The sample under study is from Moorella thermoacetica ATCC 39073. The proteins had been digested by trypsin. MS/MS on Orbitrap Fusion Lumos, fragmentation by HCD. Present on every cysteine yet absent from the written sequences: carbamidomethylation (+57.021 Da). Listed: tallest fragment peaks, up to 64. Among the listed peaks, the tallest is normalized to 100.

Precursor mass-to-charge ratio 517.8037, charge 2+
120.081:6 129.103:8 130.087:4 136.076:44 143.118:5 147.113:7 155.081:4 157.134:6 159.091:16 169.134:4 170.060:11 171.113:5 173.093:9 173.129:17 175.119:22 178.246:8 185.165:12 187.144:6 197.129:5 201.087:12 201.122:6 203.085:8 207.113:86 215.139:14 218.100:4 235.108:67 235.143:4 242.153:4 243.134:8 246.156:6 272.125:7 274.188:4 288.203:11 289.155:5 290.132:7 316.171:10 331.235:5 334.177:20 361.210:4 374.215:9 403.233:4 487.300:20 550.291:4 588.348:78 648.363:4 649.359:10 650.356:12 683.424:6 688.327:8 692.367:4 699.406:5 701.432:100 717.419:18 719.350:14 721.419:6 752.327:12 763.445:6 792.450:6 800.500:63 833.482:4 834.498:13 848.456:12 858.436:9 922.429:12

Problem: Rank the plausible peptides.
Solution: AYVLTLQAR
Estimated confidence: very high

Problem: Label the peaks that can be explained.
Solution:
m/z 175.119: y1
m/z 246.156: y2
m/z 374.215: y3
m/z 487.300: y4
m/z 588.348: y5
m/z 701.432: y6
m/z 800.500: y7
m/z 235.108: b2
m/z 334.177: b3
m/z 683.424: y6-H2O
m/z 207.113: a2
m/z 187.144: LT-CO internal
m/z 197.129: LT-H2O internal
m/z 215.139: LT internal
m/z 136.076: immonium Y

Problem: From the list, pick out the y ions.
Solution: y1, y2, y3, y4, y5, y6 and y7.